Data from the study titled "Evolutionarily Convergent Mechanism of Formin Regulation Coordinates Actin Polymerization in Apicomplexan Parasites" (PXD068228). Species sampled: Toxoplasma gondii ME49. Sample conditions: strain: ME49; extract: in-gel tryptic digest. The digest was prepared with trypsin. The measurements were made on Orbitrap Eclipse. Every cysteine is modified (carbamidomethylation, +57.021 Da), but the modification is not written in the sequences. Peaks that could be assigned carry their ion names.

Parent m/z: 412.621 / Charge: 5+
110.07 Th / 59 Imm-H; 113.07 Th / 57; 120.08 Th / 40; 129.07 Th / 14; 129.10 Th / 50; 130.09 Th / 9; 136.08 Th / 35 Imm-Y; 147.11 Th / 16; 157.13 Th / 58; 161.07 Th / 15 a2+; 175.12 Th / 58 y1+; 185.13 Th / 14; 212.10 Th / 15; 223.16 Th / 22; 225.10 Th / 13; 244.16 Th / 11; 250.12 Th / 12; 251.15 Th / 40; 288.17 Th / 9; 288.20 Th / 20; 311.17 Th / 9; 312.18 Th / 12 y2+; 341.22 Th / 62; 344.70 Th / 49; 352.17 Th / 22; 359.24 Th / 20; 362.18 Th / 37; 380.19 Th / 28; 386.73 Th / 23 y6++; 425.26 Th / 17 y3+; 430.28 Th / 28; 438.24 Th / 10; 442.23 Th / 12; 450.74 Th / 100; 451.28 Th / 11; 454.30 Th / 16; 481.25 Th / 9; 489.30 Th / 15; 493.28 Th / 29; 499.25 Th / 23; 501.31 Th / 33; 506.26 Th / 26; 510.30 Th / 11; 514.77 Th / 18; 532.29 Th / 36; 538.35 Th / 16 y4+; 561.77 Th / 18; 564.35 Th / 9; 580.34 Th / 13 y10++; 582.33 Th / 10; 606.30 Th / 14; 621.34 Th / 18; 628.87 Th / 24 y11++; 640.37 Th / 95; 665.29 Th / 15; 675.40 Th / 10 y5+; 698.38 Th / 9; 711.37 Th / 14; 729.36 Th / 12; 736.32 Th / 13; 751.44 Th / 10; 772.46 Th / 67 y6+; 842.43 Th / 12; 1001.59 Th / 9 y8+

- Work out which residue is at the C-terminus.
  Residue: arginine (R).

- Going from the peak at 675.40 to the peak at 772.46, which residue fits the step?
  That is a gap of 97.06, so it matches proline (P) (residue mass 97.05).

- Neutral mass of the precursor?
  Applying (m/z − 1.00728) × 5 yields 2058.069 Da.

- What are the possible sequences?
  GMNYLHSPSATKPHLLHR
Probability: 99%
Probable second peptide in the scan: DVHPDTAAAALR/3 at m/z 412.88, with y2+ 288.20; b3+ 352.17; y3+ 359.24; y4+ 430.28; y5+ 501.31; b6+ 665.29; b7+ 736.32